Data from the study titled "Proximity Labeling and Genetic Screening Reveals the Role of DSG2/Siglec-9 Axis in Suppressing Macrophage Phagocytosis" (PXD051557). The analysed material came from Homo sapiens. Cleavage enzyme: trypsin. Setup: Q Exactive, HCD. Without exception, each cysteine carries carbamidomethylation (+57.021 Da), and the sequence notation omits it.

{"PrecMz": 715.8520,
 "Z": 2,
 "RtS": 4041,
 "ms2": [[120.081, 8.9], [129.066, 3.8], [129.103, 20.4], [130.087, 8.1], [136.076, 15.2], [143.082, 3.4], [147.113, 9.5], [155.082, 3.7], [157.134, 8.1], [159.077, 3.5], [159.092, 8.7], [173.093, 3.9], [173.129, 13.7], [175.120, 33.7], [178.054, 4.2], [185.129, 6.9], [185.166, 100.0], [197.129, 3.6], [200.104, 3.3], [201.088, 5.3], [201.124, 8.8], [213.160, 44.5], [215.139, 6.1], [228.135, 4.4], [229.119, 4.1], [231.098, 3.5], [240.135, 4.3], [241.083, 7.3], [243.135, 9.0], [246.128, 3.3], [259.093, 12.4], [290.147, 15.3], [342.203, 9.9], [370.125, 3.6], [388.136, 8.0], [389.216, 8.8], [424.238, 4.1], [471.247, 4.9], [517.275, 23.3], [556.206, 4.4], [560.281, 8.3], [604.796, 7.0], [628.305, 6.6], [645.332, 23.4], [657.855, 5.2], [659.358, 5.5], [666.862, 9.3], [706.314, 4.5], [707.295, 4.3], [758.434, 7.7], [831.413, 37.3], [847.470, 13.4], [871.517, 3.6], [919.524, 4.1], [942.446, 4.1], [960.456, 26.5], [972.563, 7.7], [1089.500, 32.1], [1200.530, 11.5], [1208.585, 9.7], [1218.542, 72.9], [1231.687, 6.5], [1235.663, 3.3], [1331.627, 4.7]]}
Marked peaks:
175.120 y1 +R
290.147 y2 +D
389.216 y3 +V
517.275 y4 +Q
645.332 y5 +Q
831.413 y6 +W
960.456 y7 +E
1089.500 y8 +E
1218.542 y9 +E
1331.627 y10 +I
213.160 b2 +VI
342.203 b3 +E
471.247 b4 +E
628.305 y5-NH3
942.446 y7-H2O
1200.530 y9-H2O
185.166 a2
215.139 internal IE-CO
228.135 internal QV
231.098 internal EE-CO
241.083 internal EE-H2O
243.135 internal IE
259.093 internal EE
370.125 internal EEE-H2O
388.136 internal EEE
159.092 immonium W
Sequences that fit:
- VIEEEWQQVDR (prob. 99%)
PTMs: none
Elemental formula: C62H95N17O22
Backbone bonds with an ion: 10 of 10
Residues whose order the peaks leave open: none